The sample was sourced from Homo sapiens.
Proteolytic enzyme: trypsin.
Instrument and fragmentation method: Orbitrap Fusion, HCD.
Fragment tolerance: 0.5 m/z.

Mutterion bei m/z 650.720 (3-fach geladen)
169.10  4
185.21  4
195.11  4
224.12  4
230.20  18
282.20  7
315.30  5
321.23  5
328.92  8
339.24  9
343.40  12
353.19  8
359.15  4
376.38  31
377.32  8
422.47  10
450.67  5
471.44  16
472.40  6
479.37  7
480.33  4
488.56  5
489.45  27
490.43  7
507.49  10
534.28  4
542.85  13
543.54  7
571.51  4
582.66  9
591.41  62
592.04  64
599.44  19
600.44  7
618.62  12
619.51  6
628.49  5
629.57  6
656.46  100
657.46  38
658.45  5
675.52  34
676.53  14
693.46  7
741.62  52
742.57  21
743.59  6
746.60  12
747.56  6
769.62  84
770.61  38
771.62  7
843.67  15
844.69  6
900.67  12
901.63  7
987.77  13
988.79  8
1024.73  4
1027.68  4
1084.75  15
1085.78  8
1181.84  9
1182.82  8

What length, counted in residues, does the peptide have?
15 residues long.

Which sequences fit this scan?
(+229.16)-LQQGIPPSGPAGELK(+229.16)
Confidence: confident, 99%

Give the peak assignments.
315.30  a1
343.40  b1
376.38  y1
377.32  y1+i
422.47  y6^2
471.44  b2
472.40  b2+i
489.45  y2
490.43  y2+i
542.85  y9^2
571.51  a3
582.66  y10-H2O^2
591.41  y10^2
599.44  b3
618.62  y3
619.51  y3+i
628.49  a4
629.57  b11-H2O^2
656.46  b4
657.46  b4+i
675.52  y4
741.62  a5
746.60  y5
747.56  y5+i
769.62  b5
770.61  b5+i
843.67  y6
844.69  y6+i
900.67  y7
901.63  y7+i
987.77  y8
988.79  y8+i
1084.75  y9
1085.78  y9+i
1181.84  y10
1182.82  y10+i